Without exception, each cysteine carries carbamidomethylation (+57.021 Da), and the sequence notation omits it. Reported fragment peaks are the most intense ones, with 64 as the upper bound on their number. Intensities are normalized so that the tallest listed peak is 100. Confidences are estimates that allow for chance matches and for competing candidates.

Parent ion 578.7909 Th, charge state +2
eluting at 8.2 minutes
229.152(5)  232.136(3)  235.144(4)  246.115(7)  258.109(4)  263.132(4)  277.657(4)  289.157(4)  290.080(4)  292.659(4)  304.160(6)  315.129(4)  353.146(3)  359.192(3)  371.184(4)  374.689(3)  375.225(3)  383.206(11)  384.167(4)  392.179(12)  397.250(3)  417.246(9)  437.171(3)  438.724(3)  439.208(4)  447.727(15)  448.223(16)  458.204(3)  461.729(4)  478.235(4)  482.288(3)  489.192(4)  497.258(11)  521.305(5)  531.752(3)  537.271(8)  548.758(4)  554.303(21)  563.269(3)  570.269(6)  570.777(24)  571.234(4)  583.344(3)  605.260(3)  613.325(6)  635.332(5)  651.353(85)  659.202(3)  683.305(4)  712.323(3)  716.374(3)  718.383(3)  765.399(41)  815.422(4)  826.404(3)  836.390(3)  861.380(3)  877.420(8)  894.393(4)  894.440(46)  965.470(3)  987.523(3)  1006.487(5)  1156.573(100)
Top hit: YVENPHIER
Chance of being right: 99%
Calculated mass: 1155.5673 Da
Intensity explained: 68%
Backbone bonds with an ion: 7 of 8
Neutral mass: 1155.567 Da
Stretches of unproven order: E8-R9
What each peak is: 235.144: a2, 277.657: y4++, 304.160: y2, 374.689: y6-NH3++, 383.206: y6++, 392.179: b3, 417.246: y3, 438.724: y7-H2O++, 439.208: y7-NH3++, 447.727: y7++, 489.192: b4-NH3, 497.258: y8++, 537.271: y4-NH3, 554.303: y4, 570.269: parent-NH3++, 651.353: y5, 765.399: y6, 836.390: b7-NH3, 877.420: y7-NH3, 894.440: y7, 1156.573: parent

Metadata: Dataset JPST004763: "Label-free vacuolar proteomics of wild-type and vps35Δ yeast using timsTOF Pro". The biological source of the sample is Saccharomyces cerevisiae. Vacuoles were isolated from wild-type and vps35 deletion Saccharomyces cerevisiae grown to stationary phase and analysed by label-free proteomics. The aim was to identify retromer cargoes that accumulate in vacuoles when the retromer subunit Vps35 is missing. Isolated vacuoles digested with the iST kit; label-free DDA-PASEF on a timsTOF Pro; searched against UniProt yeast with PEAKS Studio X at 1% FDR. Sample conditions: strain: BY4741; material: isolated vacuoles; genotype: vps35 deletion; time: stationary phase. Enzyme used for proteolysis: trypsin. Acquisition was done on timsTOF Pro.